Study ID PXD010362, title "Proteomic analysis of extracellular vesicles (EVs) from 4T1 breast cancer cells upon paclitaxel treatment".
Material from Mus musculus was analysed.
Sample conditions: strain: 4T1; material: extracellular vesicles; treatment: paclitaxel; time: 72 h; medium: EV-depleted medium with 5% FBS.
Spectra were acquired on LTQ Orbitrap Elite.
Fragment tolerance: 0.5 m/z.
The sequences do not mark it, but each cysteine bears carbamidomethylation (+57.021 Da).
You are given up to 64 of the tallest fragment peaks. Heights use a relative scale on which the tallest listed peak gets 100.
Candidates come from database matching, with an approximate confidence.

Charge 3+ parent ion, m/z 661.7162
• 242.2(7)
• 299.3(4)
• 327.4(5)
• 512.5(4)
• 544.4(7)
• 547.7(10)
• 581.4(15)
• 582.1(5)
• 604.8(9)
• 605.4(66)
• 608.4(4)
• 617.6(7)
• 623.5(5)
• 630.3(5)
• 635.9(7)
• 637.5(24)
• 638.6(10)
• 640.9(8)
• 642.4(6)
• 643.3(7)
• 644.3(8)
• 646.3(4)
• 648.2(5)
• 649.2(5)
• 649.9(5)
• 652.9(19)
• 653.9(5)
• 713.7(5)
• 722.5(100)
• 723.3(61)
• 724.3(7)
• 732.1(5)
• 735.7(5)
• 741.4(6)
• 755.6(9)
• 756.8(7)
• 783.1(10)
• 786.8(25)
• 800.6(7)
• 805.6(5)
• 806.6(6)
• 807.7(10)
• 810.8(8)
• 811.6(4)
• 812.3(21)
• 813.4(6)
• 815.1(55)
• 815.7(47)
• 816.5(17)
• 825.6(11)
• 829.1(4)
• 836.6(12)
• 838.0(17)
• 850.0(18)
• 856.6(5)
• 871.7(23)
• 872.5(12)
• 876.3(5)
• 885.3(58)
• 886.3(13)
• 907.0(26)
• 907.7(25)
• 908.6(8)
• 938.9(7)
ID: AVALGKPILCLFRPQSGR
Assignment confidence: 99%
Lower-ranked matches: none
Modifications: only the fixed ones
Formula: C89H151N27O22S
Monoisotopic mass: 1982.1248 Da
Error: +1.0 ppm
Explained intensity: 40%
Source protein: 5-hydroxymethyl-dUMP N-hydrolase (Dnph1, Q80VJ3)
Protein's organism: Mus musculus
Measured neutral mass: 1982.127 Da
Peak assignments:
- 242.2: b3+
- 544.4: y5+
- 581.4: y15+++
- 605.4: y16+++
- 617.6: y10++
- 637.5: b7+
- 638.6: b7+ iso1
- 642.4: b12++
- 722.5: y12++
- 786.8: y13++
- 815.1: y14++
- 871.7: y15++
- 907.0: y16++